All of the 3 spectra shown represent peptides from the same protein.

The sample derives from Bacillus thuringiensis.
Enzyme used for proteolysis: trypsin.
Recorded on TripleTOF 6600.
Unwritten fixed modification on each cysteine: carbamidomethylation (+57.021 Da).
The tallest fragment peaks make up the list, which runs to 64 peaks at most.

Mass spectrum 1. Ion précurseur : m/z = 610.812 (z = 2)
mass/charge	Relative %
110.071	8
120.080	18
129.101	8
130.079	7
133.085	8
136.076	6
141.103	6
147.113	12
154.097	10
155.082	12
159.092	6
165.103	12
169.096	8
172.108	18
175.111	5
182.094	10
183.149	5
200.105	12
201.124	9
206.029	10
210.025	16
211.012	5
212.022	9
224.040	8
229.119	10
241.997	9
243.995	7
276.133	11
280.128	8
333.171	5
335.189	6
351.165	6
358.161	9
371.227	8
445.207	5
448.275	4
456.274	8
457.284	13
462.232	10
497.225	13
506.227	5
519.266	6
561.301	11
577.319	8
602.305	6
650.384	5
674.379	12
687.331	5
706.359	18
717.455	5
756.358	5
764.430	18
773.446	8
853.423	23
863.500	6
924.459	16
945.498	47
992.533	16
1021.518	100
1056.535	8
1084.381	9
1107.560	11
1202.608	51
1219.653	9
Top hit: QAPAFEELSTK - 0.99
Labelled peaks: {"1021.518": "y9", "853.423": "y7", "172.108": "a2", "120.080": "imm F", "706.359": "y6", "924.459": "y8", "200.105": "b2", "147.113": "y1", "182.094": "b2-H2O", "280.128": "b3-NH3", "129.101": "y1-H2O", "577.319": "y5", "351.165": "b4-NH3", "602.305": "parent-NH3++", "335.189": "y3", "687.331": "internal PAFEEL", "445.207": "internal PAFE", "448.275": "y4"}

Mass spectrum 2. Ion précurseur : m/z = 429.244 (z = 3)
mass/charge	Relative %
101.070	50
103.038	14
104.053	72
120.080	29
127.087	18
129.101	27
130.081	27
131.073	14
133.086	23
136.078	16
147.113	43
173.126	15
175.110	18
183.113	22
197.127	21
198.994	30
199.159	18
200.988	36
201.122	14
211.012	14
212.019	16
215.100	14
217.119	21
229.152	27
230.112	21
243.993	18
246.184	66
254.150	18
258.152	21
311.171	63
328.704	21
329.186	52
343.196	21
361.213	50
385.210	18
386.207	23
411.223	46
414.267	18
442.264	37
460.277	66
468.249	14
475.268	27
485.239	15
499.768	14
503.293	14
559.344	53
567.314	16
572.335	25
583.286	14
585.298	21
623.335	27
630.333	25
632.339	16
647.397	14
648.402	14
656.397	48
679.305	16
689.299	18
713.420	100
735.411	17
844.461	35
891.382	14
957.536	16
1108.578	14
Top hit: VTQIMGPVVDVK - 0.99
Labelled peaks: {"713.420": "y7", "104.053": "imm M", "460.277": "y4", "246.184": "y2", "311.171": "b3-H2O", "559.344": "y5", "329.186": "b3", "361.213": "y3", "101.070": "imm Q", "656.397": "y6", "411.223": "internal PVVD", "147.113": "y1", "442.264": "b4", "844.461": "y8", "229.152": "y2-NH3", "129.101": "y1-H2O", "630.333": "b6", "183.113": "b2-H2O", "343.196": "y3-H2O", "328.704": "y6++", "230.112": "internal TQ", "197.127": "internal PV", "254.150": "internal GPV", "957.536": "y9", "173.126": "a2", "201.122": "b2"}

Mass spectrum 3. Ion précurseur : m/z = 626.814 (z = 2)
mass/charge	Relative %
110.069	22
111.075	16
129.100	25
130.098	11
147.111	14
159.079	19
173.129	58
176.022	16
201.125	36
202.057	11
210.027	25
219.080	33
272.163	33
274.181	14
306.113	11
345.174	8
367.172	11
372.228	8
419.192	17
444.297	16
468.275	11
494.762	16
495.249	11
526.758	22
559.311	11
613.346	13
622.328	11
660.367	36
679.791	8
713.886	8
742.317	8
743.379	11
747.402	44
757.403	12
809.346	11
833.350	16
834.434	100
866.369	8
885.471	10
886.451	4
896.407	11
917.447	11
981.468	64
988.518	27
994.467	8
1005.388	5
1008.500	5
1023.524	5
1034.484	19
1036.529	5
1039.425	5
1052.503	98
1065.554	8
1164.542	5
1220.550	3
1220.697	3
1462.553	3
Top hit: TVAM[Oxidation]SSTDGLVR - 0.99
Labelled peaks: {"834.434": "y8", "1052.503": "y10", "981.468": "y9", "173.129": "a2", "747.402": "y7", "201.125": "b2", "660.367": "y6", "272.163": "b3", "219.080": "internal AM[Oxidation]", "526.758": "y10++", "1034.484": "y10-H2O", "419.192": "b4", "444.297": "y4", "494.762": "y10-CH4SO++", "306.113": "internal AM[Oxidation]S", "559.311": "y5", "809.346": "b8", "866.369": "b9"}

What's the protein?
ATP synthase subunit beta (atpD, Q6HAY0).

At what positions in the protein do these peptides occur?
VTQIMGPVVDVK (6-17), TVAMSSTDGLVR (59-70), QAPAFEELSTK (119-129).

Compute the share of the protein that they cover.
Coverage by residue: 35 of 469 (7%).